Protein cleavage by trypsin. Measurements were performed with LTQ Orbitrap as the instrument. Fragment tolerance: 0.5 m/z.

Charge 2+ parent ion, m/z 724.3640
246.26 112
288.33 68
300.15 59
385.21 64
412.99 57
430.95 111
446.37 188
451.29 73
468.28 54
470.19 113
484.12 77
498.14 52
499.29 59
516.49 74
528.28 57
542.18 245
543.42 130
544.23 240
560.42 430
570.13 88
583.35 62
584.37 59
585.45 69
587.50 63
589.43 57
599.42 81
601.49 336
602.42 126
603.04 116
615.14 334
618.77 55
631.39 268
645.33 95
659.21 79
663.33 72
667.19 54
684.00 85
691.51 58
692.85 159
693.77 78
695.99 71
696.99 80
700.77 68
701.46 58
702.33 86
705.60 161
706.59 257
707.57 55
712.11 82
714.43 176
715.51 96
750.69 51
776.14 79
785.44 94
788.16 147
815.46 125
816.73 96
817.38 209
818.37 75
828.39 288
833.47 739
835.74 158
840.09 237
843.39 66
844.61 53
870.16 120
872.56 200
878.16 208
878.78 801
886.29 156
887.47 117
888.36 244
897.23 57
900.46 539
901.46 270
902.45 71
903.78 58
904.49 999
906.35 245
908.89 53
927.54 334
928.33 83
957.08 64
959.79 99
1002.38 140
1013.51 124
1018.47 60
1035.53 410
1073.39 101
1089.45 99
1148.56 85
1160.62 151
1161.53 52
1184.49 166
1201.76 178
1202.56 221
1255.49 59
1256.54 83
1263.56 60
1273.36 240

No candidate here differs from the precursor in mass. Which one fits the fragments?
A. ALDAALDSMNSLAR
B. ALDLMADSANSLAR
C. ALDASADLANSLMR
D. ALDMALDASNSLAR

Candidate B, ALDLMADSANSLAR. Matched fragment ions of the b and y series: 12 for A, 19 for B, 6 for C and 14 for D.

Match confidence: secure, 99%
Peak assignments: y9 904.49, y8 833.47, y5 560.42, y10 1035.53, b6 615.14, y6 631.39, b9 888.36, b5 544.23, b12 1202.56, b8 817.38, y4 446.37, b12-H2O 1184.49, b10 1002.38, y8-H2O 815.46, y2 246.26, b11 1089.45, y11 1148.56, b13-NH3 1256.54, b8 iso1 818.37, a4 385.21, y10-NH3 1018.47, y12 1263.56, b13-H2O 1255.49, b3 300.15, y7-NH3 701.46